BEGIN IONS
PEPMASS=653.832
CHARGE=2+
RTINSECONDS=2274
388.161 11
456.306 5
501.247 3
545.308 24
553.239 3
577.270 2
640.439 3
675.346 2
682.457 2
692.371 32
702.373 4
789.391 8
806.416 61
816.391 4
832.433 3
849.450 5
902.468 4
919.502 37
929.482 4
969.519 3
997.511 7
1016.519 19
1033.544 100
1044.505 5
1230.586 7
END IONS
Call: SWNLNFGELAR
ID confidence: 99%
Modifications: none; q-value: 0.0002
Annotation:
1033.544	y_9
806.416	y_7
919.502	y_8
692.371	y_6
545.308	y_5
1016.519	y_9-17
388.161	b_3
789.391	y_7-17
902.468	y_8-17
501.247	b_4
675.346	y_6-17

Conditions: The sample was taken from Arabidopsis thaliana. Sample conditions: material: rosette leaf, StrepTactin affinity eluate. Protein digestion was performed with trypsin. Mass spectrometer: Q Exactive.